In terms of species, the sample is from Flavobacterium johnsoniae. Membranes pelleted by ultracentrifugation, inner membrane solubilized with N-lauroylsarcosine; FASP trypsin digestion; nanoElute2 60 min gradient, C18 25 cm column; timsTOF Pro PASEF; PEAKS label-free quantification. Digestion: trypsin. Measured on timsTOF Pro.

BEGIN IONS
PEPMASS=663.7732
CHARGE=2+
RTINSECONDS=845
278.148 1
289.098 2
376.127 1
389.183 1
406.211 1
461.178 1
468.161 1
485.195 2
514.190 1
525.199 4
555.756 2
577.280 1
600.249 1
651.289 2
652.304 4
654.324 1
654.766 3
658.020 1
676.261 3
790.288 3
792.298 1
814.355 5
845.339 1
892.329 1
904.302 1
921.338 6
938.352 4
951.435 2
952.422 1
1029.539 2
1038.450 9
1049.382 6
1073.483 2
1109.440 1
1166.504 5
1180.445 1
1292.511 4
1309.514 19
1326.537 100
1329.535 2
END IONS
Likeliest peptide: C(+57.02)GASHYNMQMK
Estimated confidence: 99%
PTMs: carbamidomethylation on C1; Molecular formula: C53H83N17O17S3; Share of listed intensity explained: 75%; Cleavages seen: 9 of 10; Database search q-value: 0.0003; Measured neutral mass: 1325.532 Da; Order taken from the database: G2-A3
Assigned peaks: p (1326.537); y8 (1038.450); b9 (1049.382); b8 (921.338); y6 (814.355); y10 (1166.504); b9++ (525.199); b7 (790.288); p-H2O++ (654.766); b6 (676.261); y5 (651.289); b3 (289.098); y7 (951.435); b10 (1180.445); b8-NH3 (904.302); y2 (278.148); y3-NH3 (389.183); y3 (406.211); b4 (376.127); b8++ (461.178)